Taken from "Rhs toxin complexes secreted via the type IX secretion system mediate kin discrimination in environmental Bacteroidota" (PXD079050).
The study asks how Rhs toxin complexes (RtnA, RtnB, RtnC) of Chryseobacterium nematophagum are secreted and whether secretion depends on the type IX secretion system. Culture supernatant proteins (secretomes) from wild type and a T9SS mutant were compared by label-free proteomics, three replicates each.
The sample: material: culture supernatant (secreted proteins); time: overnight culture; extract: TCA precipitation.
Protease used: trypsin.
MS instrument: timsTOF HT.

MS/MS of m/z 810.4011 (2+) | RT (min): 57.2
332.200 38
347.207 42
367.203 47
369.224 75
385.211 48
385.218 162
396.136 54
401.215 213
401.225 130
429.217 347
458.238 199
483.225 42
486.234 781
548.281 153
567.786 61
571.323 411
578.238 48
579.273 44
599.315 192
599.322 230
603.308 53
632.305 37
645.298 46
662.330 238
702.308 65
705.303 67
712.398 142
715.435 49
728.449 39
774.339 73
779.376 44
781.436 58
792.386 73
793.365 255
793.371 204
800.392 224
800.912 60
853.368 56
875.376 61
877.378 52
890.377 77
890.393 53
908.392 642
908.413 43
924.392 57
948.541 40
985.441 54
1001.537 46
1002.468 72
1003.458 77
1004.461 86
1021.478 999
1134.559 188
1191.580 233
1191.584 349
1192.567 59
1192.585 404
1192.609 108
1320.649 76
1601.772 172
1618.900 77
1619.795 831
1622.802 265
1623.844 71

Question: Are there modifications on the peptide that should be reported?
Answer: Yes, record cyclisation to pyroglutamate on the N-terminus.

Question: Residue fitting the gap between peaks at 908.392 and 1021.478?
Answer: Spacing 113.086 -> leucine or isoleucine (L/I), residue mass 113.084.

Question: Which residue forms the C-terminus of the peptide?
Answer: K, lysine.

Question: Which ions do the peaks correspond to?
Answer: y3+ = 385.218, y4+ = 548.281, y5+ = 662.330, y6+ = 793.365, y7+ = 908.392, y8+ = 1021.478, y9+ = 1134.559, y9++ = 567.786, y10+ = 1191.584, b4+ = 429.217, b5+ = 486.234, b6+ = 599.322, b7+ = 712.398, y3-H2O+ = 367.203, y5-NH3+ = 645.298, y7-H2O+ = 890.377, y8-H2O+ = 1003.458, y8-NH3+ = 1004.461, y11-H2O+ = 1320.649, a4+ = 401.215, a5+ = 458.238, a6+ = 571.323, parent+ = 1619.795, y10+ isotope = 1192.585

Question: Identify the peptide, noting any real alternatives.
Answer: {"(-17.03)-QLGFGILDMNYHTK": "very strong, 99%"}

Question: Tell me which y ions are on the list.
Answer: y3, y4, y5, y6, y7, y8, y9 and y10.

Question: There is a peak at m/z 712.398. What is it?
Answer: The ion at m/z 712.398 is b7+, corresponding to the first 7 residues (QLGFGIL), charge 1+.

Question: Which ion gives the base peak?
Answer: Ion: y8+. m/z: 1021.478. Corresponds to the last 8 residues (LDMNYHTK), charge 1+.